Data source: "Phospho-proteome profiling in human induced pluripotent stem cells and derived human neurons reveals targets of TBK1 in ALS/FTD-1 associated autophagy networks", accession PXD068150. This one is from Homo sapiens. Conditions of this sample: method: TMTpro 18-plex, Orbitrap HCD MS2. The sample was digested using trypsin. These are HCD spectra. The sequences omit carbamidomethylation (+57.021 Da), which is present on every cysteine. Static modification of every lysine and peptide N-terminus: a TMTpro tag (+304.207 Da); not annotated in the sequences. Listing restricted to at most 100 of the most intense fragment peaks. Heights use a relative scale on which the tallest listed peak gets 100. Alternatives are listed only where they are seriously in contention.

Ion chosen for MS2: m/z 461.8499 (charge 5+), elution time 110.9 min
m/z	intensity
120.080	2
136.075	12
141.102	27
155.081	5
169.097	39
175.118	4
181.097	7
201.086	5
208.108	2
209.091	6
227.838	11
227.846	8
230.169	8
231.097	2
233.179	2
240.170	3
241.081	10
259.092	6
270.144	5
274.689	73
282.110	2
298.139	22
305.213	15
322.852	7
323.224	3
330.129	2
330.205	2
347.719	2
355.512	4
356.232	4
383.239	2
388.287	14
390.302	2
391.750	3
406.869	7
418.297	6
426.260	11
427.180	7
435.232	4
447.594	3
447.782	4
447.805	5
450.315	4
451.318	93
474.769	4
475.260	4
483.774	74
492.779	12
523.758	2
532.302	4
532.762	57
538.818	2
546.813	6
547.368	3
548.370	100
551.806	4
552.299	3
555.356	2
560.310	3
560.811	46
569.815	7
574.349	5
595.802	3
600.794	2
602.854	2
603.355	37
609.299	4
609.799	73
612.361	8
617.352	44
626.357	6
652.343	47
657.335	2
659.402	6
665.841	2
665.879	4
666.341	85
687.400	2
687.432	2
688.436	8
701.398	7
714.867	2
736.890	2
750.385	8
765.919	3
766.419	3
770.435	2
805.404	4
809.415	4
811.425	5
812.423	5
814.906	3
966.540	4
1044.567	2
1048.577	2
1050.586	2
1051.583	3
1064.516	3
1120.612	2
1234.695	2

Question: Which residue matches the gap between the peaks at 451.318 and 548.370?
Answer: The spacing of 97.052 matches proline (P), whose residue mass is 97.053.

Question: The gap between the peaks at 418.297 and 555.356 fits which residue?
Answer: Gap of 137.059 observed, consistent with residue mass 137.059 for histidine (H).

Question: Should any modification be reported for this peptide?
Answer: Yes. Modification(s): phosphorylation on S5.

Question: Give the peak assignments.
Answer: 548.370 -> y2, 451.318 -> y1, 666.341 -> b9²⁺, 483.774 -> b6-H3PO4²⁺, 609.799 -> b8²⁺, 274.689 -> y2²⁺, 532.762 -> b6²⁺, 560.811 -> b8-H3PO4²⁺, 617.352 -> b9-H3PO4²⁺, 169.097 -> internal-PA, 141.102 -> internal-PA-CO, 298.139 -> internal-PAE, 305.213 -> cleaved tag, 426.260 -> b5-H3PO4²⁺, 241.081 -> internal-EE-H2O, 750.385 -> b11²⁺, 701.398 -> b11-H3PO4²⁺, 427.180 -> internal-PAEE, 406.869 -> b8³⁺, 259.092 -> internal-EE, 659.402 -> y3-H2O, 418.297 -> b1, 155.081 -> internal-PG, 201.086 -> internal-AE, 665.879 -> b10-H3PO4²⁺, 356.232 -> b3²⁺, 355.512 -> b6³⁺, 966.540 -> b6-H3PO4, 532.302 -> b7-H3PO4²⁺, 1064.516 -> b6, 391.750 -> b4²⁺, 766.419 -> b12-H3PO4²⁺ isotope, 814.906 -> b12²⁺, 765.919 -> b12-H3PO4²⁺, 1120.612 -> b8-H3PO4, 330.129 -> internal-AEE, 714.867 -> b10²⁺, 231.097 -> internal-EE-CO, 555.356 -> b2, 657.335 -> b9-H2O²⁺, 347.719 -> b3-NH3²⁺, 523.758 -> b6-H2O²⁺, 383.239 -> b4-NH3²⁺, 390.302 -> a1, 330.205 -> y3-H2O²⁺, 600.794 -> b8-H2O²⁺

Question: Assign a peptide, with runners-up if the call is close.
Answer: IHRAS(ph)DPGLPAEEPK
Estimated confidence: 99%